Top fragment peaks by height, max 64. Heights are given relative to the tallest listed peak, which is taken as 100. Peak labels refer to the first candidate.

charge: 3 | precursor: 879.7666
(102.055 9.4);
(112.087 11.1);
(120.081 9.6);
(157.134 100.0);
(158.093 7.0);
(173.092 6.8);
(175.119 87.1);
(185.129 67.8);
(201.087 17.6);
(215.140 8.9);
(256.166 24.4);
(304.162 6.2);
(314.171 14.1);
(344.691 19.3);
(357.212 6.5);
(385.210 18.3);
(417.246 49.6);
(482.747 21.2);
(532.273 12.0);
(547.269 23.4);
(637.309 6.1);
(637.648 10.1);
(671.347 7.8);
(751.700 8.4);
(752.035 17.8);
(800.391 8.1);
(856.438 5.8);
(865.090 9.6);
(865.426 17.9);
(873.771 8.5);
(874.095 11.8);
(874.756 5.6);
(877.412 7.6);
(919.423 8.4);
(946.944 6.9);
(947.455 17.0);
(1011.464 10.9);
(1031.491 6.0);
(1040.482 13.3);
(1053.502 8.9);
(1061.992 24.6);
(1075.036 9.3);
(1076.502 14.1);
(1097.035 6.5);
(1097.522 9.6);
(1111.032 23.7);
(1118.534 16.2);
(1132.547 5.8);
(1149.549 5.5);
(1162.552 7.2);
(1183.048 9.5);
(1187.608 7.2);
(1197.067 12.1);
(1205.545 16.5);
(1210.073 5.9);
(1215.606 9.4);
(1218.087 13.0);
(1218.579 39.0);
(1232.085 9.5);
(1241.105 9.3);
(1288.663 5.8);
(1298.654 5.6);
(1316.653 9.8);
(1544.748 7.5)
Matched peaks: y1 +R at 175.119 | y2 +E at 304.162 | y3 +L at 417.246 | y4 +D at 532.273 | y5++ +R at 344.691 | y7++ +FE at 482.747 | y8++ +E at 547.269 | y14++ at 877.412 | b2 +AL at 185.129 | b3 +A at 256.166 | b4 +E at 385.210 | b11 at 1215.606 | b12 +T at 1316.653 | b14 +VE at 1544.748 | b18++ at 1053.502 | b19++ +D at 1111.032 | b21++ +LE at 1232.085 | y1-NH3 at 158.093 | y5-NH3 at 671.347 | y6-NH3 at 800.391 | y7-NH3 at 947.455 | y8-NH3 at 1076.502 | y9-NH3 at 1205.545 | y15-NH3++ at 946.944 | y16-NH3++ at 1011.464 | y17-NH3++ at 1061.992 | y18-NH3++ at 1118.534 | y19-NH3++ at 1183.048 | y20-H2O++ at 1218.087 | y20-NH3++ at 1218.579 | b12-H2O at 1298.654 | a2 at 157.134 | a4 at 357.212 | a11 at 1187.608 | a12 at 1288.663 | p-H2O+++ at 873.771 | p-NH3+++ at 874.095 | internal AT at 173.092 | internal AE at 201.087 | internal LT at 215.140 | internal LAE at 314.171 | imm E at 102.055 | imm R-NH3 at 112.087 | imm F at 120.081
Sequence: ALAELTERD(-18.01)YATVEEFERDLER 0.75; or other 0.25

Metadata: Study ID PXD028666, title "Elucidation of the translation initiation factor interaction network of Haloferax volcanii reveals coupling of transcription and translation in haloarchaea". Sampled organism(s): Haloferax volcanii. Recorded for this sample: material: cytoplasmic extract, nickel affinity eluate; extract: His6-tag co-affinity isolation, tryptic digest. For digestion, trypsin was used. The instrument in this experiment was LTQ Orbitrap Velos; ions were fragmented by HCD.